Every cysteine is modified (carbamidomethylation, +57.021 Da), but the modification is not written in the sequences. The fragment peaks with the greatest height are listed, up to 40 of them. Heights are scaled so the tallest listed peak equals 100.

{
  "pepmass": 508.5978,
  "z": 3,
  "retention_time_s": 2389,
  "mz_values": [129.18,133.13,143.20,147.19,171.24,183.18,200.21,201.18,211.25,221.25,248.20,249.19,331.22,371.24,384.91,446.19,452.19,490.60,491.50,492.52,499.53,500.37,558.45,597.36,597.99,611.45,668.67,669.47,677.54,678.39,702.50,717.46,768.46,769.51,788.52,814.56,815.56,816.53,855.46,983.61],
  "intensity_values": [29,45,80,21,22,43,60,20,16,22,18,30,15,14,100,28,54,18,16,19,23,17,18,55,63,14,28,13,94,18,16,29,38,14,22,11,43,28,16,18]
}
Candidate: GLCPLKDESYLTK
Certainty: near certain
Modified residues: only the fixed ones | Formula: C67H110N16O22S | Theoretical neutral mass: 1522.7701 Da | Mass error: +0.9 ppm | Matched intensity: 36% | Backbone bonds with an ion: 7 of 12 | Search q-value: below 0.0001 | Observed mass: 1522.772 Da | Order taken from the database: G1-L2, P4-L5, D7-E8, S9-L11
What each peak is: {"147.19": "y1+", "248.20": "y2+", "611.45": "y5+", "855.46": "y7+", "983.61": "y8+", "492.52": "y8++", "597.36": "y10++", "677.54": "y11++", "452.19": "y11+++", "171.24": "b2+", "331.22": "b3+", "129.18": "y1-H2O+", "143.20": "a2+"}

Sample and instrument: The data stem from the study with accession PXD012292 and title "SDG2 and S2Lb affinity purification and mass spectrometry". The sample material stems from Arabidopsis thaliana. Sample conditions: material: seedlings; time: 10 days old. For digestion, trypsin was used. The peptides were measured on Orbitrap Fusion. Low-resolution MS/MS; allow 0.5 m/z on fragment masses.